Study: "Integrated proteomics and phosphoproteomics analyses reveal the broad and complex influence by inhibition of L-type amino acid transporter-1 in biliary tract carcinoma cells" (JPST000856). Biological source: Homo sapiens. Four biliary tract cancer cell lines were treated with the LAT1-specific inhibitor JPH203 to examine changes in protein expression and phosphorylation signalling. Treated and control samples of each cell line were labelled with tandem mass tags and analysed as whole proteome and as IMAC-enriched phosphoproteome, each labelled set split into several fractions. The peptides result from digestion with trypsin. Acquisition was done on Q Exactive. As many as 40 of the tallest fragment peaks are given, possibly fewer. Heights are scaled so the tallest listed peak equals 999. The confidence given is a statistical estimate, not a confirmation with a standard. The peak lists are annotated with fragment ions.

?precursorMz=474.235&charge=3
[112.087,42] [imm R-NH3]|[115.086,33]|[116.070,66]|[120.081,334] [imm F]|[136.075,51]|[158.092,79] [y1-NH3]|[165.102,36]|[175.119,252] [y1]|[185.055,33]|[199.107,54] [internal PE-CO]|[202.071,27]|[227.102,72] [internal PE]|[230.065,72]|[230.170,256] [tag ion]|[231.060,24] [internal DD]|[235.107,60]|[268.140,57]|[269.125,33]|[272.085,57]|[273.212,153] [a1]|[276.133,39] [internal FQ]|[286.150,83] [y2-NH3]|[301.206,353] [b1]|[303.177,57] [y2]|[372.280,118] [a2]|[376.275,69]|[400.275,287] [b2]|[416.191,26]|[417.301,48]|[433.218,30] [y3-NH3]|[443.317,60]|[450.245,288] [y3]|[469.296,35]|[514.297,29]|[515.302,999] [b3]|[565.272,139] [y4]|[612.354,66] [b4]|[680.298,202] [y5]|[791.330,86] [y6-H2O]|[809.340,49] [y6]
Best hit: (tmt)-AVDPEDDFQR (99%)
Modifications: a TMT 6/10/11-plex tag on the N-terminus
Theoretical neutral mass: 1419.6833 Da
Explained intensity: 84%
Bonds covered: 9 of 9
Species: Homo sapiens
Observed mass: 1419.683 Da
Residues whose order the peaks leave open: none